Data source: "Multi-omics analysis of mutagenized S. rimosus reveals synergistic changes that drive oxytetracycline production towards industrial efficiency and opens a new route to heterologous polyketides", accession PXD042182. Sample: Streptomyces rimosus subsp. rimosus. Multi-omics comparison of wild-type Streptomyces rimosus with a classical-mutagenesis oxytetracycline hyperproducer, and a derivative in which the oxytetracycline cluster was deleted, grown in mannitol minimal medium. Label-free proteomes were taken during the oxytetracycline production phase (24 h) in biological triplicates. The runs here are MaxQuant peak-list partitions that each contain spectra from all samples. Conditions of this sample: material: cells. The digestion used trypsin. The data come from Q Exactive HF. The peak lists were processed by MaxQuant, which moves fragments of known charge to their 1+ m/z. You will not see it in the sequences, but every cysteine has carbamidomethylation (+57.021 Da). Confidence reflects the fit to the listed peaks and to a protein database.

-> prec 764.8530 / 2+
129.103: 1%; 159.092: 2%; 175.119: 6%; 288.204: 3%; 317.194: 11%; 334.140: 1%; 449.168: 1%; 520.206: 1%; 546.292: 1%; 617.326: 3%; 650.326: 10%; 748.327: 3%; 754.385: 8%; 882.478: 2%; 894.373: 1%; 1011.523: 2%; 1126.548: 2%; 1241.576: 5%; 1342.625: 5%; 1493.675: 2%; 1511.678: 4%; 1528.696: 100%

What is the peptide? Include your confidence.
WTDDEKHAEELR
How sure: 99%

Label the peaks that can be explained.
159.092 W immonium
175.119 y1
288.204 y2
546.292 y4
617.326 y5
754.385 y6
882.478 y7
894.373 b7-18
1011.523 y8
1126.548 y9
1241.576 y10
1342.625 y11
1528.696 precursor